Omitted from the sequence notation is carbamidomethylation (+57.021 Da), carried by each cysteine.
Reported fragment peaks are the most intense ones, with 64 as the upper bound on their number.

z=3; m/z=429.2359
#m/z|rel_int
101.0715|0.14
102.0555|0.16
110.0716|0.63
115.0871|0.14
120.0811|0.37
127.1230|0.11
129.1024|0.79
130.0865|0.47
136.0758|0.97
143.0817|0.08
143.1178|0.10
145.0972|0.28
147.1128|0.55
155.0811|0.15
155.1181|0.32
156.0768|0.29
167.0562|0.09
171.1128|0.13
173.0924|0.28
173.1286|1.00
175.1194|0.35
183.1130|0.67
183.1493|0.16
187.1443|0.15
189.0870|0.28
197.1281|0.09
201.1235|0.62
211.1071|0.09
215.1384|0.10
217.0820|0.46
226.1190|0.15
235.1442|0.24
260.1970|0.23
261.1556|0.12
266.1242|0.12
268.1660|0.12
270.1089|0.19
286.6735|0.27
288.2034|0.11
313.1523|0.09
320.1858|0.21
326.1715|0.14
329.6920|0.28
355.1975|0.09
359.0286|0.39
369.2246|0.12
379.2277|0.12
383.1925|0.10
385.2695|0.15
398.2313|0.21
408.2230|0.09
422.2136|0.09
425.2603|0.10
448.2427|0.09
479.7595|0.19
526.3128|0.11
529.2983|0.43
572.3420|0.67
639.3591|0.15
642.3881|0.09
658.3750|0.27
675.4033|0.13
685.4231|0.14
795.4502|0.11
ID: EVVYGVHQLNK [99%]
Formula: C58H92N16O17; Intensity explained: 37%; Bond coverage: 6 of 10; Organism: Caenorhabditis elegans; Measured neutral mass: 1284.686 Da
Fragment annotation:
y1+ +K	147.11
y2+ +N	261.16
y5+ +HQL	639.36
y5++	320.19
y7+ +GV	795.45
y7++	398.23
y8++ +Y	479.76
y9++ +V	529.30
y1-H2O+	129.10
y1-NH3+	130.09
b2-H2O+	211.11
a1+	102.06
a2+	201.12
internal-GVHQ	422.21
Q immonium	101.07
H immonium	110.07
Y immonium	136.08

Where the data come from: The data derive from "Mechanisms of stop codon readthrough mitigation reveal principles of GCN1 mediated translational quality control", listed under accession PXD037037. Species listed for the study: Caenorhabditis elegans and Homo sapiens. enzyme=trypsin. Acquisition: HCD on Q Exactive HF.